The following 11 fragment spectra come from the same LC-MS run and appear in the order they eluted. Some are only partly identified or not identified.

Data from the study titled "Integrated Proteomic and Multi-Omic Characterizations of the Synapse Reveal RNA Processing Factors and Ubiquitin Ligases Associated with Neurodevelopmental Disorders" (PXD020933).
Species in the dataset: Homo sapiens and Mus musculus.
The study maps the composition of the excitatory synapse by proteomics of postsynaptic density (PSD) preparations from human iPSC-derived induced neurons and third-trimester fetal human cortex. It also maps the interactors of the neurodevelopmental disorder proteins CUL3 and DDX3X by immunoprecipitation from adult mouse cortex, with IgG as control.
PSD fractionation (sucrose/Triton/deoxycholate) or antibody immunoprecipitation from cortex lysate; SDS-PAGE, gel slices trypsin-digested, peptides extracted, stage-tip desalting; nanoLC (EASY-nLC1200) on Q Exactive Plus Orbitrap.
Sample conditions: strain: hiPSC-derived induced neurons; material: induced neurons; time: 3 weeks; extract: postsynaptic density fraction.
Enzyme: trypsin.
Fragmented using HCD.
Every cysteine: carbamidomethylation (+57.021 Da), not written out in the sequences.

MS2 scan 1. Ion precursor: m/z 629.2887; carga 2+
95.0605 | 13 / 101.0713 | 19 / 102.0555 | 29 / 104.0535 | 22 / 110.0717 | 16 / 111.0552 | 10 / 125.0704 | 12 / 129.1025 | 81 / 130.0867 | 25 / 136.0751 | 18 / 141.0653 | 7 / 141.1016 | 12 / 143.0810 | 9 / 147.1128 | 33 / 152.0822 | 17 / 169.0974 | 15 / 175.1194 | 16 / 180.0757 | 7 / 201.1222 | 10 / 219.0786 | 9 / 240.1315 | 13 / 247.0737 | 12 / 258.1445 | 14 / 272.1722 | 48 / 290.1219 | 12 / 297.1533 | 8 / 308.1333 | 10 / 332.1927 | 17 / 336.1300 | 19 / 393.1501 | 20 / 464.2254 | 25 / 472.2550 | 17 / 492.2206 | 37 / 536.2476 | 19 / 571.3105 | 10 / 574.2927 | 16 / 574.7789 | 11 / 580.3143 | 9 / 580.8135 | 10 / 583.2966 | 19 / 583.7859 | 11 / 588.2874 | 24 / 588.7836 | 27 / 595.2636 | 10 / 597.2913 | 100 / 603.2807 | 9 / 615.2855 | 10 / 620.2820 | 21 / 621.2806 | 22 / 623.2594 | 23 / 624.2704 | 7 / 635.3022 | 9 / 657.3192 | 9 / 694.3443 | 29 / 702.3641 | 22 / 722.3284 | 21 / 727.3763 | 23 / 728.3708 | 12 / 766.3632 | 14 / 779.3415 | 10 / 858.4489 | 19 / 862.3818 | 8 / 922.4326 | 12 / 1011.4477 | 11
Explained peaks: 104.05 is immonium M | 129.10 is y1-H2O | 130.09 is y1-NH3 | 147.11 is y1 | 332.19 is y3 | 492.22 is y4 | 620.28 is parent-NH3(2+) | 722.33 is y6
Best hit: CVM(+15.99)KMVCANK picked at isotope +1 (confidence 40%)

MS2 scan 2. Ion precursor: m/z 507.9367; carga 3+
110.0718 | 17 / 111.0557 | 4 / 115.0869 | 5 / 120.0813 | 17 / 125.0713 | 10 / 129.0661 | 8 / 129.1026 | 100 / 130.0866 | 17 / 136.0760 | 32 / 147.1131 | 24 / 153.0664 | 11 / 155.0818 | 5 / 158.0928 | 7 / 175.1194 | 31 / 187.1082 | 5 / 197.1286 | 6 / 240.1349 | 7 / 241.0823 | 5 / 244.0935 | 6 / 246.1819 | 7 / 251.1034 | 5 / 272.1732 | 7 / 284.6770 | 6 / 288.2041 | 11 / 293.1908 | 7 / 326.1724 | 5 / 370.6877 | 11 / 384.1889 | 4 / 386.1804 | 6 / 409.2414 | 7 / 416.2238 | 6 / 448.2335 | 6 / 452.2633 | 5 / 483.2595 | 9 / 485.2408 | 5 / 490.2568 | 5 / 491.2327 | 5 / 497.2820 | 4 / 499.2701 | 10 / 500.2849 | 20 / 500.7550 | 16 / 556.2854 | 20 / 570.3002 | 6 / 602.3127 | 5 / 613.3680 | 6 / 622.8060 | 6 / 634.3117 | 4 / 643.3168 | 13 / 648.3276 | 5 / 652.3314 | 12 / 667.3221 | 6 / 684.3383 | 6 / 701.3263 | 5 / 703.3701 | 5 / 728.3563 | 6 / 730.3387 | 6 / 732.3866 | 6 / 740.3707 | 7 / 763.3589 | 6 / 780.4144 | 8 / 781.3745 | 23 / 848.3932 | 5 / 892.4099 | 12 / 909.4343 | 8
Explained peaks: 129.10 is y1-H2O | 130.09 is y1-NH3 | 136.08 is immonium Y | 147.11 is y1 | 246.18 is y2 | 409.24 is y3 | 483.26 is b5-NH3 | 500.28 is b5 | 613.37 is b6 | 652.33 is y5 | 763.36 is y6-H2O | 781.37 is y6 | 892.41 is y7-NH3 | 909.43 is y7
Best hit: VKGTNIQENEYVK (confidence 98%)
Modified residues: none
Matched intensity: 42%

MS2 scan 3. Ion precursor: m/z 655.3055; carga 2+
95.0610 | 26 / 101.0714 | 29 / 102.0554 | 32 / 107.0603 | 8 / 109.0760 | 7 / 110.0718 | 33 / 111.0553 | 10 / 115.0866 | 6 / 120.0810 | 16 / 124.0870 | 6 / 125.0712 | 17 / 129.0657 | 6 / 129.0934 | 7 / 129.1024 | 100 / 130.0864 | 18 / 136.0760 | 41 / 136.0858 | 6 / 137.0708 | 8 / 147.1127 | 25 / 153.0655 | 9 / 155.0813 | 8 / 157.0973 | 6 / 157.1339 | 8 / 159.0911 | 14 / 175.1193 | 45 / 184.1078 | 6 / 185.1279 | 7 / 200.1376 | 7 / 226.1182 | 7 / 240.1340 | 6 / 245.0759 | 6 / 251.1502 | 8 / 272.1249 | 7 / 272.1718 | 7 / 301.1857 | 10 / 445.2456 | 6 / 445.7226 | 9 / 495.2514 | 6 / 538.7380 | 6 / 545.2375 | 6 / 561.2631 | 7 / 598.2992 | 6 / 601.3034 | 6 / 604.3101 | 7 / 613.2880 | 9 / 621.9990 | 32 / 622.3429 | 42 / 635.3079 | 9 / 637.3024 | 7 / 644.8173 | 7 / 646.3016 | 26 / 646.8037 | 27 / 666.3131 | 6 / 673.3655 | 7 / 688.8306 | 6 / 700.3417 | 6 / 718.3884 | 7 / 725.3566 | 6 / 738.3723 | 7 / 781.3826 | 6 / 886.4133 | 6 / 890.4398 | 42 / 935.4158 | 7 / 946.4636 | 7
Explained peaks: none made
Best hit: unassigned

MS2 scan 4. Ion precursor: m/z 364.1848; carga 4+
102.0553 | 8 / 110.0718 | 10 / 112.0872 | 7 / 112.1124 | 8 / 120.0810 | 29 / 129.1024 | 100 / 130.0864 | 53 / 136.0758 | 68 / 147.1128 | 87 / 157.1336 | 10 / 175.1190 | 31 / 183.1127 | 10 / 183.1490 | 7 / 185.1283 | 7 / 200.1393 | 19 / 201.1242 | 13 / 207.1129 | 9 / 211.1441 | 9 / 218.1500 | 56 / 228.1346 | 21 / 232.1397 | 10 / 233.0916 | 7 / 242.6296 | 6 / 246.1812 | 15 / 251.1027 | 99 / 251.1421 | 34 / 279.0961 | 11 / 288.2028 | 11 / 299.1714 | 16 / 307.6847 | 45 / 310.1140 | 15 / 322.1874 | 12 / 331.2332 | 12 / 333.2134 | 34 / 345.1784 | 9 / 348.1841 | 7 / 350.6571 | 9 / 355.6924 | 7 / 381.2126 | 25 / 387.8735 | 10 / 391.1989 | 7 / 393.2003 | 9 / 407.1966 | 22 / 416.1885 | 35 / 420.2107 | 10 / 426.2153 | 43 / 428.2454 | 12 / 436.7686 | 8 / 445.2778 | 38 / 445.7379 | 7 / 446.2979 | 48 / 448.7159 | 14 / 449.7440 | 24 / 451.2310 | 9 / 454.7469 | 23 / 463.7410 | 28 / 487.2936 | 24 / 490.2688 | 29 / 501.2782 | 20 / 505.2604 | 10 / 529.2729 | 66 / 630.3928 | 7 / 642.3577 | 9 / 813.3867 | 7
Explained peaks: 129.10 is y1-H2O | 130.09 is y1-NH3 | 147.11 is y1 | 200.14 is y2-H2O | 201.12 is y2-NH3 | 218.15 is y2 | 348.18 is parent-CH4SO(4+) | 445.74 is b7(2+)
Best hit: KWM(+15.99)LTTLACDAK (confidence 40%)
Likely also present: SGRDLINLAK [z=3] - 331.23 is y3 | 416.19 is b4 | 445.28 is y4 | 529.27 is b5 | 642.36 is b6

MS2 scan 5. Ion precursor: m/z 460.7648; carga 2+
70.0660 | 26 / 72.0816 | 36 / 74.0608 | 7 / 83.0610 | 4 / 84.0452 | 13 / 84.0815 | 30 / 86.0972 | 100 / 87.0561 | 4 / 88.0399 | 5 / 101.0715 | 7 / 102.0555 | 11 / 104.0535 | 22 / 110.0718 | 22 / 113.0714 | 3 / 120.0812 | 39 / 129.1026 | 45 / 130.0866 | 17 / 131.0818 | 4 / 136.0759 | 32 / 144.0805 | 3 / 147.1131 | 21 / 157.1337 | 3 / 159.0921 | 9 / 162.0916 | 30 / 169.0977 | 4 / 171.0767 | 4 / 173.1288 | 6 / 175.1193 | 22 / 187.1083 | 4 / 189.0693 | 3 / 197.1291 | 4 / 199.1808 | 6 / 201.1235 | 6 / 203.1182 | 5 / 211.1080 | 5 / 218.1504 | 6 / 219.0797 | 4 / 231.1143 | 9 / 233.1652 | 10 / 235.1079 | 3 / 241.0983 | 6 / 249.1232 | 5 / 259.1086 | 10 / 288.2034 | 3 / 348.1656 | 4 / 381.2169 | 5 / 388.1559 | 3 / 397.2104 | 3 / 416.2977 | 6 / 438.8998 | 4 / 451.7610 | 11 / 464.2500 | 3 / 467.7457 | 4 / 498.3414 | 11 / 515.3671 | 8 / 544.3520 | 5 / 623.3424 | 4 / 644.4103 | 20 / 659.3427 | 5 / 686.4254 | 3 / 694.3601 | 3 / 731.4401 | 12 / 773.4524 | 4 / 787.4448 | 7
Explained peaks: 72.08 is immonium V | 84.05 is immonium E-H2O | 84.08 is immonium K-NH3 | 86.10 is immonium L/I | 102.06 is a1 | 120.08 is immonium F | 129.10 is y1-H2O | 130.09 is y1-NH3 | 147.11 is y1 | 249.12 is a2 | 259.11 is b2-H2O | 388.16 is b3-H2O | 416.30 is y3 | 451.76 is parent-H2O(2+) | 498.34 is y4-NH3 | 515.37 is y4 | 644.41 is y5 | 773.45 is y6-H2O
Best hit: EFEVLRK (confidence 70%)

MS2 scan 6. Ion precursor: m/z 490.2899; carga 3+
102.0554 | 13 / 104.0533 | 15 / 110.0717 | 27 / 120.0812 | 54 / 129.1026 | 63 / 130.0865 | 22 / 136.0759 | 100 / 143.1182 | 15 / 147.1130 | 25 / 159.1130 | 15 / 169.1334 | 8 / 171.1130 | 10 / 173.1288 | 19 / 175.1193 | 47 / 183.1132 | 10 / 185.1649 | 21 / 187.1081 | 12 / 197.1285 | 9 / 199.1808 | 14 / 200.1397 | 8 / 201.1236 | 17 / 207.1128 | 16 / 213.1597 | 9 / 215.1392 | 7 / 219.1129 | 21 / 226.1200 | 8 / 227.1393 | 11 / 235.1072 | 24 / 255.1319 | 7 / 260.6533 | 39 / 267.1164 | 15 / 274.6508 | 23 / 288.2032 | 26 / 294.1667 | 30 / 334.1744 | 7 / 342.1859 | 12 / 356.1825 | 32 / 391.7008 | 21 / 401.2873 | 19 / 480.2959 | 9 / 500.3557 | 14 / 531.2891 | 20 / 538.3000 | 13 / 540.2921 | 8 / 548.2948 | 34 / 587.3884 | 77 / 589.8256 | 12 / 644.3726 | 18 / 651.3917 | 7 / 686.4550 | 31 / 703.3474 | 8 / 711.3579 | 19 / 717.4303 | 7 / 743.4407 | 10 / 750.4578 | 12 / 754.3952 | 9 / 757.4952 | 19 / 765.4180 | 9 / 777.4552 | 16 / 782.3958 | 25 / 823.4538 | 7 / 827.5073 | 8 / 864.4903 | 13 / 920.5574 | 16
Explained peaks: none made
Best hit: no reliable match

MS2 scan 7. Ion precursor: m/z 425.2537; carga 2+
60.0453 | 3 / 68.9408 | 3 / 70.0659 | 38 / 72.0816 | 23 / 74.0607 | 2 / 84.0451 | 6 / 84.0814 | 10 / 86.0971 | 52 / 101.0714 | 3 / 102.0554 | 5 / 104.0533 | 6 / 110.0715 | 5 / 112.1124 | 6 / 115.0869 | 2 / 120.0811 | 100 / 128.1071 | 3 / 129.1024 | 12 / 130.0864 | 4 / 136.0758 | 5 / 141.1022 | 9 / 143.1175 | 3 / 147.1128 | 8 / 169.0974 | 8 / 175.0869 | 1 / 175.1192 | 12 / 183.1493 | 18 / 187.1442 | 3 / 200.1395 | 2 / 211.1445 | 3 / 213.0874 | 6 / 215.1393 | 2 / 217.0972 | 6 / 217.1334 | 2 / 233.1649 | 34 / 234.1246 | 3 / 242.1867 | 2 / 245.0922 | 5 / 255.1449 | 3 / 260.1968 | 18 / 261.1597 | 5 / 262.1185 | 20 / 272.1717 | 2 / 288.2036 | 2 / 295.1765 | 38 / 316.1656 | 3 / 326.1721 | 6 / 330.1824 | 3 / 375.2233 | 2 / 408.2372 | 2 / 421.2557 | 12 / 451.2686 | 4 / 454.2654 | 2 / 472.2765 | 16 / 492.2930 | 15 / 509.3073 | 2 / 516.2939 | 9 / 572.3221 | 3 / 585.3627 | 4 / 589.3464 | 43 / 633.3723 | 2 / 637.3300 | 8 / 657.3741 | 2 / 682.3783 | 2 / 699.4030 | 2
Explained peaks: none made
Best hit: no peptide assigned

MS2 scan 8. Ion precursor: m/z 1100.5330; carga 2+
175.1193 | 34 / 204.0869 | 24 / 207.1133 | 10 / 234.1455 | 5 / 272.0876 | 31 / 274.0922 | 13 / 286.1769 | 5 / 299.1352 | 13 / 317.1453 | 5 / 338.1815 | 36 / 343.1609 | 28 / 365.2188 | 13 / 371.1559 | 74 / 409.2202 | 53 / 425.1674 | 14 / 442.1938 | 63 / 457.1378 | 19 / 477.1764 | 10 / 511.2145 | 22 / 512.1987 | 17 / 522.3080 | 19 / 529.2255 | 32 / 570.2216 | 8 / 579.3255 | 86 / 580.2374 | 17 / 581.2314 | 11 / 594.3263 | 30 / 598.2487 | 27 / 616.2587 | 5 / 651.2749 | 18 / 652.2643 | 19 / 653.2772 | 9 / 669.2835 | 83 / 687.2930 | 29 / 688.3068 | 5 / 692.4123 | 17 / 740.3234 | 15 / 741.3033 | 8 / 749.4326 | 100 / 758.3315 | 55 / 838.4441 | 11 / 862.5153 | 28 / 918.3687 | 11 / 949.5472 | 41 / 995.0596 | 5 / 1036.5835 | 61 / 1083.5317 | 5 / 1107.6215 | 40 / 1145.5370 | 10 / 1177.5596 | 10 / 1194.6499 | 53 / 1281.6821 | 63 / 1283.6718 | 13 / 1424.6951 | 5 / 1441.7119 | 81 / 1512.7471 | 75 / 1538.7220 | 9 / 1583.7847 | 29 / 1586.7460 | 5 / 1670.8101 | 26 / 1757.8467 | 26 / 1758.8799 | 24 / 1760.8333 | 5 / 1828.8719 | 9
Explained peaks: 175.12 is y1 | 529.23 is y5-NH3 | 688.31 is b9 | 1083.53 is y12-NH3 | 1424.70 is y16-NH3 | 1441.71 is y16 | 1512.75 is b19 | 1583.78 is b20
Best hit: M(+15.99)GGAGALGGAGGVQGAAGRAAGGCPR (confidence 60%)

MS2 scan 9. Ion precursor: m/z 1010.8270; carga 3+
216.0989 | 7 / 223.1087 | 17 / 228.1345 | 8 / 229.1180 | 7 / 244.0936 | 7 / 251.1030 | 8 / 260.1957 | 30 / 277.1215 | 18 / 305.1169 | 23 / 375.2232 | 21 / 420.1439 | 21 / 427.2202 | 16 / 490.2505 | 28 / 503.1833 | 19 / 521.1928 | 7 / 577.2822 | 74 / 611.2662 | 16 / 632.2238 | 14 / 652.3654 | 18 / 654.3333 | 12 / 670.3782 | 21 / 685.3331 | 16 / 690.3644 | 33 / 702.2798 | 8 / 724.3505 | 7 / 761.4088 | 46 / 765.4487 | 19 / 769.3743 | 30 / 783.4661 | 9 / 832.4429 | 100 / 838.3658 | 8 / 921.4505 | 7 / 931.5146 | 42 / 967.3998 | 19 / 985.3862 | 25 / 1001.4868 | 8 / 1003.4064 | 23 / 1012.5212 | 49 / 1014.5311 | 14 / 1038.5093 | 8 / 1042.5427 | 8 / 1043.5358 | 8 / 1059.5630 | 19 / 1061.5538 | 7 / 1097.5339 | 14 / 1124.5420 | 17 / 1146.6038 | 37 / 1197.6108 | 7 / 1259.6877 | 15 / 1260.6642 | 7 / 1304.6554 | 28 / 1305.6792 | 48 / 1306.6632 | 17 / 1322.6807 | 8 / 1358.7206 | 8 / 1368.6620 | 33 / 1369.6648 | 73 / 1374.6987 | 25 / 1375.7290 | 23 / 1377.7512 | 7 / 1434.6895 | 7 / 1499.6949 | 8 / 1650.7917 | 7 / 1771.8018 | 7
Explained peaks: none made
Best hit: unknown

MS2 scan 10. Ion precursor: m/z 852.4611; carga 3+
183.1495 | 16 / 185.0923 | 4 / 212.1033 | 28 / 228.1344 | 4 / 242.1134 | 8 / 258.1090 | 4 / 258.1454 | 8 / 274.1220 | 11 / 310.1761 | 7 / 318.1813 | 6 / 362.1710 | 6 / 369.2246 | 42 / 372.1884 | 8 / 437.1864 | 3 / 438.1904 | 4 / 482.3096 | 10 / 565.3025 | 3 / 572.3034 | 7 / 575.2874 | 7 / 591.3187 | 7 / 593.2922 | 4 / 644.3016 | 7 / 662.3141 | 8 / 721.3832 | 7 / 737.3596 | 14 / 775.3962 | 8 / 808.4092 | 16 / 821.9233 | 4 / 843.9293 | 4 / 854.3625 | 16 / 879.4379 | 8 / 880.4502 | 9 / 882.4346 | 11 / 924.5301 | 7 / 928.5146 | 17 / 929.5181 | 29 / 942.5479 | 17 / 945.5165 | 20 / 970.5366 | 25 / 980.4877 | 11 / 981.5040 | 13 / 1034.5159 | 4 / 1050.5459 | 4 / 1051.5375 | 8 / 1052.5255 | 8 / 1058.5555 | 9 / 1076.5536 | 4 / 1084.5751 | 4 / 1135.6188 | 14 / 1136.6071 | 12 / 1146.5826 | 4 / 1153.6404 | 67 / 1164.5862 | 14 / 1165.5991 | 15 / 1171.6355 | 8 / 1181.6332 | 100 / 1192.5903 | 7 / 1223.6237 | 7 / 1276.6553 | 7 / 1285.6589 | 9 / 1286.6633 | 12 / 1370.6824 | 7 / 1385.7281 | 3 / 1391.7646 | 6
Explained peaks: none made
Best hit: unidentified

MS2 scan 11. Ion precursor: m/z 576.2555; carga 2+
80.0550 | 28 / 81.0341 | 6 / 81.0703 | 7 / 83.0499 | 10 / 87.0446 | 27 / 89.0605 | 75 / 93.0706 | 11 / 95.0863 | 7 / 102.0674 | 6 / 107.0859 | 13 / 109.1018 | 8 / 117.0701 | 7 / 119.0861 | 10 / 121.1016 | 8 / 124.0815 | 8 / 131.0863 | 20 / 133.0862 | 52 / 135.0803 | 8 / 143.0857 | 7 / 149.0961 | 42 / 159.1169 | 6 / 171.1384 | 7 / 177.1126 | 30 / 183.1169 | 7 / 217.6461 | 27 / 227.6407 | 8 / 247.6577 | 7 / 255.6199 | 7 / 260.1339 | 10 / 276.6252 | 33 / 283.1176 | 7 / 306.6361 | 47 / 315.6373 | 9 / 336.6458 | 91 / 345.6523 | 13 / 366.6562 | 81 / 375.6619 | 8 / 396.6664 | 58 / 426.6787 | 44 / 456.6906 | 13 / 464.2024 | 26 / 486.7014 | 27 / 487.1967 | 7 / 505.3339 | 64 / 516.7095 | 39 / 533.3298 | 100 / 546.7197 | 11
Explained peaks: none made
Best hit: no confident match